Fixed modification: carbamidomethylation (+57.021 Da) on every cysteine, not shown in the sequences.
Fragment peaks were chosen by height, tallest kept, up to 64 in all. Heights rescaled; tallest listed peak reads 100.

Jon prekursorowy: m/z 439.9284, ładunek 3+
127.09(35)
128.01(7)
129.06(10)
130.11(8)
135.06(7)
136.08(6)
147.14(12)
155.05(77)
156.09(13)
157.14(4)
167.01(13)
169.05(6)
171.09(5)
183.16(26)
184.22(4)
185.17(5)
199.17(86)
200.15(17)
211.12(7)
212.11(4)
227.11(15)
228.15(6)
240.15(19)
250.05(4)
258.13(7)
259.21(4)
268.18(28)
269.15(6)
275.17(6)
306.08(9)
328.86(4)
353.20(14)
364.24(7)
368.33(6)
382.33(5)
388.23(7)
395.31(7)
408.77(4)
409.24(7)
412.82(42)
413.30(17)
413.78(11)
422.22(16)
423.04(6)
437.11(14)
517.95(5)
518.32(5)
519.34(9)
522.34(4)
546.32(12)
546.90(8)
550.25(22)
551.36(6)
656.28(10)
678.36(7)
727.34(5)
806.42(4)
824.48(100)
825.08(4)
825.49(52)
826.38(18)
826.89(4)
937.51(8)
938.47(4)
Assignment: ILGPIPAHMIQK
Match confidence: firm
Runners-up: none close
Modified residues: none; Molecular formula: C61H104N16O14S; Precursor mass error: -0.4 ppm; From protein: Dual specificity protein kinase CLK4 (Clk4, O35493); Residues the ladder does not order: none
Assigned peaks:
129.06	y1-H2O+ or y2-H2O++
147.14	y1+
199.17	a2+
227.11	b2+
258.13	y2-NH3+
275.17	y2+
388.23	y3+
412.82	y7++
517.95	y9++
519.34	y4+
522.34	b10++
546.32	y10++
656.28	y5+
727.34	y6+
824.48	y7+
937.51	y8+
938.47	y8+ 13C

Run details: organism=Mus musculus. Protease for the digest: trypsin. How were the spectra acquired? On LTQ Orbitrap, using HCD. The fragment scans are low resolution (about ±0.5 m/z).